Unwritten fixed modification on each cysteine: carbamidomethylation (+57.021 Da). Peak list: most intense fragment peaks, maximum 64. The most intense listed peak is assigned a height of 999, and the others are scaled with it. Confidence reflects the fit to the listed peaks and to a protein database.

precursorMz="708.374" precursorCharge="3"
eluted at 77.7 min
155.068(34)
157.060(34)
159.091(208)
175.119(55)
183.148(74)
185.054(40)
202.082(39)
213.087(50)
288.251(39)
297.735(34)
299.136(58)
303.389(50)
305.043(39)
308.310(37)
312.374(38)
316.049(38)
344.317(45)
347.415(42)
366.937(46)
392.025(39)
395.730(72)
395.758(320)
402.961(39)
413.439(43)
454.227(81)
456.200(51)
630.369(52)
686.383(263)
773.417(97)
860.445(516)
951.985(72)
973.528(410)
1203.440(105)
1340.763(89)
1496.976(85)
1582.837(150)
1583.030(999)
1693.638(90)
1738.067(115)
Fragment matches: 175.12 y1 +R; 686.38 y6; 773.42 y7 +S; 860.45 y8 +S; 973.53 y9 +I; 202.08 b2 +SN; 299.14 b3 +P; 185.05 b2-NH3; 454.23 int. PDIQ; 159.09 imm. W
Suggested sequence: SNPIPDIQWVISSPITAER, 90%
Formula: C95H151N25O30
Calculated monoisotopic mass: 2122.1059 Da
Intensity explained: 38%
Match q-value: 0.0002
Measured neutral mass: 2122.100 Da
Order not shown by the fragments: S1-N2, I4-V10, P14-E18

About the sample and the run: The sample material stems from Schistosoma mansoni. Experimental condition: material: esophageal fragment of adult worm; time: adult, 45 days after mouse infection. The peptides result from digestion with trypsin. Analysis was carried out on Q Exactive HF.